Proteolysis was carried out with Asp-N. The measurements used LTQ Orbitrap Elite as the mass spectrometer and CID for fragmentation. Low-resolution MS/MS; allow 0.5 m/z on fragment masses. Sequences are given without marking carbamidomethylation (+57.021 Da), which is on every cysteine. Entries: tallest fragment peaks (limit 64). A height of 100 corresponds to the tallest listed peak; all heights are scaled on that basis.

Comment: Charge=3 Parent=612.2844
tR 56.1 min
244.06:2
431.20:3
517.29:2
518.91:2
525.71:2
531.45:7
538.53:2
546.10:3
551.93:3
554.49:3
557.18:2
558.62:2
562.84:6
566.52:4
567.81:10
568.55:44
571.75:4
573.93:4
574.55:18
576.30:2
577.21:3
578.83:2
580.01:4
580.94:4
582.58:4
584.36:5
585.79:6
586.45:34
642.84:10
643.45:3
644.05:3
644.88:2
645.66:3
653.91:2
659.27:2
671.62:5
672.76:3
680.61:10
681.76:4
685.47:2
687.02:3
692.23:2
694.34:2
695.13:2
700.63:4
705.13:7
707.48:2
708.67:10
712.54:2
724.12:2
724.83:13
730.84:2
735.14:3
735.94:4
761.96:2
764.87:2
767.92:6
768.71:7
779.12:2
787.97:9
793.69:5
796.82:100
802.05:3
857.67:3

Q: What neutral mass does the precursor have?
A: It comes to 1833.831 Da, via (m/z − 1.00728) × 3.

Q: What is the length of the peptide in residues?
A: A total of 16 residues.

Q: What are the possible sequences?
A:
* DQGSYHGGRNGRMWTL	0.99

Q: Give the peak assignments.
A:
ion	m/z
y14^2	796.82
b15^3	568.55
y10^2	574.55
y12^2	724.83
y11^2	642.84
b13^2	708.67
b2	244.06

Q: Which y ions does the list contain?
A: y10, y11, y12 and y14.

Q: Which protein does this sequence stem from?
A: 3'(2'),5'-bisphosphate nucleotidase (tol1, O94505), residues 120 to 135.

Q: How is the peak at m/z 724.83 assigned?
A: It is y12^2 at m/z 724.83: the last 12 residues (YHGGRNGRMWTL), charge 2+.

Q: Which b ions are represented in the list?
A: b2, b13 and b15.